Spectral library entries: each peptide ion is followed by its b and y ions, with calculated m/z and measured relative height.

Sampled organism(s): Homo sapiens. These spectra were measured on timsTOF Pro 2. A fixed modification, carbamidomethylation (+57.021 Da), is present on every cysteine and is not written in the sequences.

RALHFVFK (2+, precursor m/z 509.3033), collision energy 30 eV
294.181 (41) y2
341.230 (27) b3
393.250 (45) y3
478.288 (100) b4
540.318 (62) y4
625.357 (69) b5
724.425 (80) b6
871.494 (31) b7

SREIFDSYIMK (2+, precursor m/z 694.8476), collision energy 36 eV
278.153 (60) y2
373.183 (73) b3
391.237 (55) y3
554.301 (27) y4
748.362 (27) b6
756.360 (100) y6
835.394 (63) b7
998.458 (33) b8
1111.542 (50) b9
1242.582 (14) b10

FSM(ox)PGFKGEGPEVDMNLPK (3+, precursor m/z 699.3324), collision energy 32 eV
471.293 (45) y4
550.276 (69) y10²⁺
602.333 (42) y5
717.360 (44) y6
809.401 (100) y15²⁺
816.428 (90) y7
857.927 (77) y16²⁺
945.471 (32) y8
997.445 (68) b9
1042.524 (55) y9

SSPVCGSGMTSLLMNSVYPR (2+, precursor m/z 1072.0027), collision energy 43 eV
272.124 (84) b3
272.172 (100) y2
371.193 (28) b4
435.235 (45) y3
531.223 (26) b5
534.303 (25) y4
588.245 (100) b6
621.336 (70) y5
675.277 (28) b7
732.298 (36) b8
735.378 (37) y6
863.339 (38) b9
866.419 (57) y7
964.386 (47) b10
979.503 (40) y8
1051.418 (72) b11
1092.587 (24) y9
1164.502 (24) b12
1179.619 (37) y10
1277.586 (12) b13
1280.667 (83) y11
1408.627 (11) b14
1468.729 (11) y13
1612.782 (22) y15

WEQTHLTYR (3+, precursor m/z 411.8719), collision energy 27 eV
338.182 (36) y2
345.190 (30) y5²⁺
395.714 (29) y6²⁺
439.230 (85) y3
459.743 (17) y7²⁺
524.265 (4) y8²⁺
552.314 (100) y4
689.373 (93) y5
790.421 (74) y6
918.479 (14) y7

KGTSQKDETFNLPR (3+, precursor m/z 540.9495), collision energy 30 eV
385.256 (100) y3
624.323 (39) y10²⁺
876.457 (20) y7
991.484 (17) y8
1236.585 (62) b11

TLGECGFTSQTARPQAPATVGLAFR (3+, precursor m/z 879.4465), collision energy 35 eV
401.203 (100) b4
466.272 (64) y9²⁺
561.234 (23) b5
614.346 (79) y12²⁺
618.255 (22) b6
727.915 (80) y14²⁺
778.439 (58) y15²⁺
842.468 (69) y16²⁺
866.371 (23) b8
885.984 (10) y17²⁺
931.536 (12) y9
936.508 (22) y18²⁺
1118.568 (32) y21²⁺
1211.600 (10) y23²⁺
1227.684 (96) y12

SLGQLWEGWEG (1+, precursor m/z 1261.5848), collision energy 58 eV
201.123 (61) b2
386.203 (16) b4
499.287 (76) b5
577.225 (14) y5
685.367 (33) b6
763.305 (43) y6
814.409 (28) b7
871.431 (35) b8
876.389 (37) y7
1004.447 (31) y8
1057.510 (100) b9
1061.469 (14) y9
1174.553 (26) y10
1186.553 (7) b10

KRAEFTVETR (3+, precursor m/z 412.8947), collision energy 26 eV
175.119 (9) y1
252.642 (9) y4²⁺
276.167 (47) y2
285.203 (7) b2
316.679 (8) b5²⁺
356.240 (10) b3
367.203 (19) b6²⁺
376.701 (11) y6²⁺
405.209 (100) y3
441.222 (7) y7²⁺
485.283 (24) b4
504.278 (79) y4
554.791 (12) y9²⁺
605.325 (51) y5
632.352 (20) b5
733.399 (16) b6
752.394 (18) y6
881.436 (2) y7

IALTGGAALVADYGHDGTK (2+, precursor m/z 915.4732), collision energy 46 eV
298.213 (58) b3
399.260 (22) b4
420.209 (46) y4
456.282 (26) b5
513.303 (50) b6
557.268 (100) y5
584.340 (80) b7
614.289 (71) y6
655.377 (64) b8
768.461 (52) b9
777.353 (43) y7
867.530 (56) b10
892.380 (27) y8
963.417 (41) y9
1053.594 (23) b12
1062.485 (44) y10
1175.569 (45) y11
1246.606 (22) y12
1317.643 (25) y13
1374.665 (61) y14
1410.738 (32) b15
1431.686 (12) y15
1532.734 (13) y16

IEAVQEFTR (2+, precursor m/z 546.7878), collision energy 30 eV
314.171 (30) b3
423.235 (61) y3
552.278 (69) y4
680.336 (100) y5
779.405 (56) y6
850.442 (12) y7